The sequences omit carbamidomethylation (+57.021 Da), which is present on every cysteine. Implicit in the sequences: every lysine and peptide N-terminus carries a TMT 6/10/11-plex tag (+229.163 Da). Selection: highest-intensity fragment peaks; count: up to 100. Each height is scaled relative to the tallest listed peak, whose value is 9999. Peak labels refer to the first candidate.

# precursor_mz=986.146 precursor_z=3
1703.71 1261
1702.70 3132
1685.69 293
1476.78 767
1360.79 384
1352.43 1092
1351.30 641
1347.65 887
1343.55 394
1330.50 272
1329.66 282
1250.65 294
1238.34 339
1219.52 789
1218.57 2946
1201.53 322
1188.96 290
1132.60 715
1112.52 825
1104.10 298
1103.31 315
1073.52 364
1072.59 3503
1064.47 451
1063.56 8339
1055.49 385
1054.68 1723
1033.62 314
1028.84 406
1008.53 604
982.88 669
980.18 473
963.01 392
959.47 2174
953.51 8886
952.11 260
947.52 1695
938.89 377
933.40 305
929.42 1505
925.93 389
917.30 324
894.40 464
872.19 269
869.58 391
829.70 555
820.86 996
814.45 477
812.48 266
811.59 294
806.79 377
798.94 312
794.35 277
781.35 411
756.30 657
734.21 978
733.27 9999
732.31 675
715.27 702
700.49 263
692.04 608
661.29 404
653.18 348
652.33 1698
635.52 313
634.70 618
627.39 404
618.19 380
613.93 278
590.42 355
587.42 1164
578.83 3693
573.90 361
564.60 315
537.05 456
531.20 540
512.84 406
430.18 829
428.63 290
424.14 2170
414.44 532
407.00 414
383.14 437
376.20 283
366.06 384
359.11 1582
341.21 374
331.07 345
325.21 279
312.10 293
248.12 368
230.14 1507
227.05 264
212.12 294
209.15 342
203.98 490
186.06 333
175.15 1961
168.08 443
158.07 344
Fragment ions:
m/z 175.15: y1
m/z 312.10: y2
m/z 383.14: y3
m/z 652.33: y6
m/z 781.35: y7
m/z 894.40: y8
m/z 1008.53: y9
m/z 1218.57: y11
m/z 1347.65: y12
m/z 1476.78: y13
m/z 1702.70: y15
m/z 1112.52: y19²⁺
m/z 359.11: b1
m/z 430.18: b2
m/z 531.20: b3
m/z 618.19: b4
m/z 733.27: b5
m/z 917.30: b7
m/z 1329.66: y12-H2O
m/z 1063.56: y19-H3PO4²⁺
m/z 1250.65: y23-H3PO4²⁺
m/z 715.27: b5-H2O
m/z 578.83: b9-H3PO4²⁺
m/z 627.39: b10-H3PO4²⁺
m/z 756.30: b12-H3PO4²⁺
m/z 820.86: b13-H3PO4²⁺
m/z 925.93: b15-H3PO4²⁺
m/z 982.88: b16-H3PO4²⁺
m/z 1132.60: b19-H3PO4²⁺
m/z 1188.96: b20-H3PO4²⁺
m/z 331.07: a1
m/z 953.51: p-H3PO4³⁺
m/z 653.18: y6 iso1
m/z 734.21: b5 iso1
m/z 1219.52: y11 iso1
m/z 1330.50: y12-H2O iso1
m/z 1703.71: y15 iso1
Sequence: EATSDPSRT[+79.9663]PEEEPLNLEGLVAHR (confidence 98%)
Theoretical neutral mass: 2955.4178 Da
Explained intensity: 61%
Backbone bonds with an ion: 17 of 23
Protein match: Tensin-1 (TNS1, Q9HBL0)
Taxon: Homo sapiens
Neutral mass: 2955.416 Da

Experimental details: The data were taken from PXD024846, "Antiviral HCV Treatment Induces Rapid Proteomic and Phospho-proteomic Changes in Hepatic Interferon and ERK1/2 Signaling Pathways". The sample material stems from Homo sapiens. Sample details: material: liver biopsy; clinical group: chronic hepatitis C virus infection; treatment: before and after direct-acting antiviral therapy mixed in TMT plex. Data were collected on Orbitrap Fusion. Fragments were measured at unit resolution, so match them within 0.5 m/z.